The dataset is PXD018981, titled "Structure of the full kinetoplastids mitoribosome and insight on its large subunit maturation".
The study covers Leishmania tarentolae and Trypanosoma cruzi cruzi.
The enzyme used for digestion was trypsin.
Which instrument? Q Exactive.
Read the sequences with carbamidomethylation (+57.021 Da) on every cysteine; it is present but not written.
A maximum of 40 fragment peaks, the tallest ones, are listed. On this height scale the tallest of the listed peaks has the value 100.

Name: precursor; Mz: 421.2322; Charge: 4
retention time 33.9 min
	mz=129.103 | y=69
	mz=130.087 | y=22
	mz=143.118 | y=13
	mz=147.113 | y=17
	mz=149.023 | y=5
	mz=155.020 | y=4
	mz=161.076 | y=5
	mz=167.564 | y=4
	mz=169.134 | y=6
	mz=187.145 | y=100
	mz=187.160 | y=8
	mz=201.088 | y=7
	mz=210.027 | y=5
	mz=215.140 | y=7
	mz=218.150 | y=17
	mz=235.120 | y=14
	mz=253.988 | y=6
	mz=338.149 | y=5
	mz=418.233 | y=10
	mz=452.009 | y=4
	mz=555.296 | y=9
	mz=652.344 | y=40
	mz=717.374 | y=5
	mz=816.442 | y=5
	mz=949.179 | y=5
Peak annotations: 147.11 = y1 +K, 218.15 = y2 +A, 418.23 = y4 +AE, 555.30 = y5 +H, 652.34 = y6 +P, 215.14 = b2 +TL, 129.10 = y1-H2O, 130.09 = y1-NH3, 187.15 = a2, 201.09 = internal AE, 235.12 = internal PH, 338.15 = internal HAE
Candidate: TLKKGSQGMVPHAEAK - 90%
Molecular formula: C72H124N22O22S
Monoisotopic mass: 1680.8981 Da
Cleavages seen: 6 of 15
Source protein: AMP-dependent synthetase/ligase domain-containing protein (LtaPh_3006500, A0A640KM09)
Protein positions: 440-455
Neutral mass: 1680.900 Da